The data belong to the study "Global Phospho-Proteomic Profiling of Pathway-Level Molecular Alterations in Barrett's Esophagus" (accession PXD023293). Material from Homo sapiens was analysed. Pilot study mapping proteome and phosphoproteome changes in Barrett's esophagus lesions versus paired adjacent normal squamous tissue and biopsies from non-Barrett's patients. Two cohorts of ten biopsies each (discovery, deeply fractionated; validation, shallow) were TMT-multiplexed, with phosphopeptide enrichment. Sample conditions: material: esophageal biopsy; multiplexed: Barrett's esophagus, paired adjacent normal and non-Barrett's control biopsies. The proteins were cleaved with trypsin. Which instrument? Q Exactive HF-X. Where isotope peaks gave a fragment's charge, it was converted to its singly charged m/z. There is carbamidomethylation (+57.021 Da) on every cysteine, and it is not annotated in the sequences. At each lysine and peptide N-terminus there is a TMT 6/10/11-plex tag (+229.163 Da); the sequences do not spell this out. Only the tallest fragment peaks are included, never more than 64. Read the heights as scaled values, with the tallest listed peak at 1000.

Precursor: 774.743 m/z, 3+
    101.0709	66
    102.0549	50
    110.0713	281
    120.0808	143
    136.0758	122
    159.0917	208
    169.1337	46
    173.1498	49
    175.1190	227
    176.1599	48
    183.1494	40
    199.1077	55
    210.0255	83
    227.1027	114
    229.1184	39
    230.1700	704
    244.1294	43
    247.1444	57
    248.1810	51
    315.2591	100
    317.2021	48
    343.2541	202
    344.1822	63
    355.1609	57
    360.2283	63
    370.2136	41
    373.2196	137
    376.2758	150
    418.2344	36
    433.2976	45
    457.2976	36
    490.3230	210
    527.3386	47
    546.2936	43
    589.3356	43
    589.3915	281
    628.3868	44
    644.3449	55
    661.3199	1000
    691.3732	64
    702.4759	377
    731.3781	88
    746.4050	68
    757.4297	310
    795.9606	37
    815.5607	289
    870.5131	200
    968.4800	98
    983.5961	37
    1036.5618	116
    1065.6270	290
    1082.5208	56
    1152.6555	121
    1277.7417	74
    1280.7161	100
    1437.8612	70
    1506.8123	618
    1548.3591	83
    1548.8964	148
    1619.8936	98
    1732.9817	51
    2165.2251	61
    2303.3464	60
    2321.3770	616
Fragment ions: 175.1190 y1; 691.3732 y7; 968.4800 y10; 1082.5208 y11; 317.2021 b1; 527.3386 b3; 628.3868 b4; 757.4297 b5; 870.5131 b6; 983.5961 b7; 344.1822 int(ITE); 101.0709 imm. Q; 102.0549 imm. E; 136.0758 imm. Y; 230.1700 intact tag
Sequence: SPITELLEQNGGYGSATLSR [very strong]
Molecular formula: C97[13C]4H165N26[15N]O35
Calculated monoisotopic mass: 2321.2066 Da
Intensity explained: 23%
Bonds covered: 10 of 19
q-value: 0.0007
Taxon: Homo sapiens
Neutral mass: 2321.207 Da
Order taken from the database: P2-I3, E8-Q9, G11-Y13, G14-S19